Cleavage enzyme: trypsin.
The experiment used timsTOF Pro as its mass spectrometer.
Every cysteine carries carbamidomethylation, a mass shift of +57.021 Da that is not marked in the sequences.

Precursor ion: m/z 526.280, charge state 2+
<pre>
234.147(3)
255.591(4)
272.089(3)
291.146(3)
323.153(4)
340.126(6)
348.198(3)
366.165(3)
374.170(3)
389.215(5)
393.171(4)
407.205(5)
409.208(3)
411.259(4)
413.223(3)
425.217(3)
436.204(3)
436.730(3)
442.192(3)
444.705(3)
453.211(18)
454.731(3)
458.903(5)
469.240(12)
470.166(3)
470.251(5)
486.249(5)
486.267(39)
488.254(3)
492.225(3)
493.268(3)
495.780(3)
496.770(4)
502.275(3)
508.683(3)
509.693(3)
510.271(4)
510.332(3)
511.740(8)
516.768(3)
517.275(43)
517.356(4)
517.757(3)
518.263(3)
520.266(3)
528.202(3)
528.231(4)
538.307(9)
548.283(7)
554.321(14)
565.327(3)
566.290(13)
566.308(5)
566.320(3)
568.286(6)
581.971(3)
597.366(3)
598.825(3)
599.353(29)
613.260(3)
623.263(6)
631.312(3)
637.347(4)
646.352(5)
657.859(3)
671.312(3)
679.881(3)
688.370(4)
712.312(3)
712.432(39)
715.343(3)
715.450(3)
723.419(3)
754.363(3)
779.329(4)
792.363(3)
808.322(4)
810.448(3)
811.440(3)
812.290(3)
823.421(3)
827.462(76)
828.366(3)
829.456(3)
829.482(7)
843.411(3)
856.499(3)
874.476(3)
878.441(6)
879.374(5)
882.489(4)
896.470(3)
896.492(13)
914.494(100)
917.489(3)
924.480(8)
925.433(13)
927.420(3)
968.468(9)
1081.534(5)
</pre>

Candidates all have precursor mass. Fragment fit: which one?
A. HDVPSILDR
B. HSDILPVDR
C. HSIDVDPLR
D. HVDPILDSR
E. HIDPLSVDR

Candidate B: HSDILPVDR.

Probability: 0.99
Annotated peaks: y3 = 389.215; y4 = 486.267; y5 = 599.353; y6 = 712.432; y7 = 827.462; y8 = 914.494; b3 = 340.126; b4 = 453.211; b5 = 566.290; y4-17 = 469.240; y8-18 = 896.492; b5-18 = 548.283; a4 = 425.217; precursor-18^2+ = 517.275